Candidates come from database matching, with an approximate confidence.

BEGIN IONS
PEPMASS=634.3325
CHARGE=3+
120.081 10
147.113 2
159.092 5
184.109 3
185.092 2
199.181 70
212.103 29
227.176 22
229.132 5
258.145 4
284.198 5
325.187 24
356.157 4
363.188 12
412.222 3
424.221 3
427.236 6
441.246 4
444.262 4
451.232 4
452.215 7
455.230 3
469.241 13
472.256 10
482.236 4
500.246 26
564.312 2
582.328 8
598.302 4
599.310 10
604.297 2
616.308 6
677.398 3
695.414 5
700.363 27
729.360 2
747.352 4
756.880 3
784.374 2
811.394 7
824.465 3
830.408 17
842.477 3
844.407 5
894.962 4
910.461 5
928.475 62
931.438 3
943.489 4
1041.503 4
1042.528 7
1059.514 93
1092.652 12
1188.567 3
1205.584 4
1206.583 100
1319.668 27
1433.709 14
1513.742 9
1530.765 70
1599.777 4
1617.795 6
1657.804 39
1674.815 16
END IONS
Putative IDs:
* LLGSPNLFMVETVHSEK | 0.99
Modifications: none | Elemental formula: C85H137N21O26S | Error: -0.4 ppm | Matched intensity: 85% | Bond coverage: 13 of 16 | Source protein: Pyridoxal phosphate homeostasis protein (LOC113494698, A0A7E5VKU6) | Protein's organism: Trichoplusia ni
Fragment annotation:
  147.113 y1
  363.188 y3
  500.246 y4
  599.310 y5
  700.363 y6
  928.475 y8
  1059.514 y9
  1206.583 y10
  1319.668 y11
  1433.709 y12
  1530.765 y13
  1617.795 y14
  1674.815 y15
  227.176 b2
  284.198 b3
  582.328 b6
  695.414 b7
  842.477 b8
  258.145 y2-H2O
  482.236 y4-H2O
  811.394 y7-H2O
  910.461 y8-H2O
  1041.503 y9-H2O
  1188.567 y10-H2O
  1513.742 y13-NH3
  756.880 y13-H2O++
  1599.777 y14-H2O
  1657.804 y15-NH3
  564.312 b6-H2O
  677.398 b7-H2O
  824.465 b8-H2O
  199.181 a2
  184.109 int PN-CO
  185.092 int SP
  212.103 int PN
  325.187 int PNL
  356.157 int GSPN
  412.222 int SPNL
  472.256 int PNLF
  120.081 F immonium

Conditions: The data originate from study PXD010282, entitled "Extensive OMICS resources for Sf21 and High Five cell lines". Species in the dataset: Spodoptera frugiperda and Trichoplusia ni. Recorded for this sample: strain: High Five; material: cells; extract: tryptic peptides, high pH reversed-phase prefractionated; method: MaxQuant Andromeda peak list, HCD FTMS. Proteins were subjected to digestion with trypsin. Fragment m/z values are singly charged equivalents where a charge could be assigned, and as recorded otherwise.